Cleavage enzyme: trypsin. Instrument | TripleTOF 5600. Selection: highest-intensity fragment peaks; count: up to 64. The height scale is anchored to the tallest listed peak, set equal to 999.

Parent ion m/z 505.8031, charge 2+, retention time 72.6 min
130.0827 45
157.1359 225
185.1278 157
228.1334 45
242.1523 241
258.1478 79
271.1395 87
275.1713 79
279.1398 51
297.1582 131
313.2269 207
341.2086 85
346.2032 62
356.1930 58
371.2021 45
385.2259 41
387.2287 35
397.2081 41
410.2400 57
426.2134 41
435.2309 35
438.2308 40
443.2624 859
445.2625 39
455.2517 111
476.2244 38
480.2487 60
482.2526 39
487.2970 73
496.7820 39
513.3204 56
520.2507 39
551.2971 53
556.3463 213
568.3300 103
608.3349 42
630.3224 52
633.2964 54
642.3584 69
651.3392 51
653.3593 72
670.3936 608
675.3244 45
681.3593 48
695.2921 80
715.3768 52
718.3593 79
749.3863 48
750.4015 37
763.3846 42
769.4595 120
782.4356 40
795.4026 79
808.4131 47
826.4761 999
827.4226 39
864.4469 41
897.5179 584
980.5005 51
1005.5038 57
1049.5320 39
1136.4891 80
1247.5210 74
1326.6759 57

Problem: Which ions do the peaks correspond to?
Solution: {"275.1713": "y2 +QK", "346.2032": "y3 +A", "443.2624": "y4 +P", "556.3463": "y5 +L", "670.3936": "y6 +N", "769.4595": "y7 +V", "385.2259": "y7²⁺", "826.4761": "y8 +G", "897.5179": "y9 +A", "185.1278": "b2 +IA", "242.1523": "b3 +G", "258.1478": "y2-NH3", "653.3593": "y6-NH3", "438.2308": "b5-NH3", "157.1359": "a2", "228.1334": "NL internal", "271.1395": "GVN internal", "297.1582": "PAQ internal", "410.2400": "LPAQ internal"}

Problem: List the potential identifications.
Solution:
#1 IAGVNLPAQK	almost certain, 99%

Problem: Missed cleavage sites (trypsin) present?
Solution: None present.

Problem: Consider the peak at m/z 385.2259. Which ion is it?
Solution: The ion y7²⁺ gives the peak at m/z 385.2259; it corresponds to the last 7 residues (VNLPAQK), charge 2+.